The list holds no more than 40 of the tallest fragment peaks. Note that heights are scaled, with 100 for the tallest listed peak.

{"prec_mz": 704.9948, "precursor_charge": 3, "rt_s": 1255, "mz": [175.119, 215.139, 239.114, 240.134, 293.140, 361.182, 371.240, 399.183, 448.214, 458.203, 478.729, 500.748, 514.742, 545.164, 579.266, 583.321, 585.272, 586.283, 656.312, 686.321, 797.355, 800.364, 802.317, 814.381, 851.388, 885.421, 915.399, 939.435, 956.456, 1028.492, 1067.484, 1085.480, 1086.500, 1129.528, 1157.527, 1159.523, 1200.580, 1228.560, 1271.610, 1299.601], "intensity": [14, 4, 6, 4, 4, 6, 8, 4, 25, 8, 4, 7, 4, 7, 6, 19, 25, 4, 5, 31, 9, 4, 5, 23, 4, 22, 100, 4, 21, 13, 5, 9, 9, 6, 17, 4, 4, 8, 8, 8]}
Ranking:
  LTRPDC[Carbamidomethyl]GDIEAAQTHSGER	0.99
PTMs: carbamidomethylation on C6 | Chemical formula: C84H137N29O33S | Theoretical neutral mass: 2111.9654 Da | Error: -1.4 ppm | Share of listed intensity explained: 89% | Backbone bonds with an ion: 14 of 18 | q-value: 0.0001 | Precursor neutral mass: 2111.963 Da
Assigned peaks: y1 = 175.119, y3 = 361.182, y4 = 448.214, y5 = 585.272, y5^2 = 293.140, y6 = 686.321, y7 = 814.381, y8 = 885.421, y9 = 956.456, y9^2 = 478.729, b2 = 215.139, b3 = 371.240, b5 = 583.321, b7 = 800.364, b8 = 915.399, b8^2 = 458.203, b9 = 1028.492, b9^2 = 514.742, b10 = 1157.527, b10^2 = 579.266, b11 = 1228.560, b12 = 1299.601, y7-NH3 = 797.355, y7-NH3^2 = 399.183, y9-NH3 = 939.435, y10-H2O = 1067.484, a10 = 1129.528, a12 = 1271.610, internal TH = 239.114, internal PDC[Carbamidomethyl]GD = 545.164

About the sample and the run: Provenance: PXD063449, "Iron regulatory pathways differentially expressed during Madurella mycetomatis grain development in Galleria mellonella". Source species: Madurella mycetomatis. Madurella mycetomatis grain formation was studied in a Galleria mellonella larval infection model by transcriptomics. Sample details: strain: MM55; material: mycelia; treatment: iron limitation; time: 7 days; medium: iron-deplete yeast nitrogen base with glucose and glutamine, pH 6.5; extract: SDS lysate, FASP tryptic digest. Proteolysis: trypsin. How were the spectra acquired? On Q Exactive, using HCD.